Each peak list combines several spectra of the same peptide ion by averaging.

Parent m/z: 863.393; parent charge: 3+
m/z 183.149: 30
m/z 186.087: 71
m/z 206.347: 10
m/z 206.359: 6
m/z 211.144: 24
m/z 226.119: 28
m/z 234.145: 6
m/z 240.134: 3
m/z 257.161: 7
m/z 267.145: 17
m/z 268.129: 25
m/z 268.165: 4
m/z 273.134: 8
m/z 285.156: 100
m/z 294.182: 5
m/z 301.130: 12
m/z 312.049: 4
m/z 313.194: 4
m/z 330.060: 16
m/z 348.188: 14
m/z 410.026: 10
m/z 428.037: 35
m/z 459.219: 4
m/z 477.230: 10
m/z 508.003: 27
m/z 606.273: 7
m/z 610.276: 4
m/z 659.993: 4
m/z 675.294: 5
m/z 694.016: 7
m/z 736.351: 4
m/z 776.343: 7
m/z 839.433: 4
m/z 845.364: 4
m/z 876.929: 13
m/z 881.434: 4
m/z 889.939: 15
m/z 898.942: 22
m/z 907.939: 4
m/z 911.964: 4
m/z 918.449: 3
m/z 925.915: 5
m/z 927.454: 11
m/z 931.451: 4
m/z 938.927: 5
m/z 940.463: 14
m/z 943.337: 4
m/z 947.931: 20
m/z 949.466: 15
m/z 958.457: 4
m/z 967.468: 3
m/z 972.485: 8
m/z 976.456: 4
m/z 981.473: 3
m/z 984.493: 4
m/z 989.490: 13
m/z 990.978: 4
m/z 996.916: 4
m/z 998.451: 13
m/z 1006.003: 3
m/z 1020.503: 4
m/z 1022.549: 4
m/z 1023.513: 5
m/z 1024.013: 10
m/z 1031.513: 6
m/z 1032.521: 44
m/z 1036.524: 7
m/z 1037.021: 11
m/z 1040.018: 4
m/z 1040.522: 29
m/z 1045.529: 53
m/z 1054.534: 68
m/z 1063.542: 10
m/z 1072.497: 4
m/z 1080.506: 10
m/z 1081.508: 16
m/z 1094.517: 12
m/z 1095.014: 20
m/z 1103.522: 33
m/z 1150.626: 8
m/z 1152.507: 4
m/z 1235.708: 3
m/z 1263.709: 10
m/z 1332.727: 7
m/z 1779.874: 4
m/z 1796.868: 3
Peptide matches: {"NAVPITPTLNREQLS[Phospho]TS[Phospho]EENSK": "doubtful", "NAVPITPT[Phospho]LNREQLSTS[Phospho]EENSK": "doubtful", "NAVPIT[Phospho]PTLNREQLSTS[Phospho]EENSK": "doubtful", "NAVPITPTLNREQLS[Phospho]T[Phospho]SEENSK": "doubtful"}
The doubt is over which residue is modified.
Peaks accounted for (best match): 234.15: y2; 348.19: y3; 477.23: y4; 606.27: y5; 996.92: y16²⁺; 1152.51: y19²⁺; 186.09: b2; 285.16: b3; 459.22: y4-H2O; 675.29: y6-H3PO4; 776.34: y7-H3PO4; 943.34: y8-H3PO4; 947.93: y16-H3PO4²⁺; 998.45: y17-H3PO4²⁺; 1103.52: y19-H3PO4²⁺; 267.15: b3-H2O; 268.13: b3-NH3; 257.16: a3; 268.17: int(AVP)

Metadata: The sample comes from Escherichia coli. Fragmentation was carried out by HCD.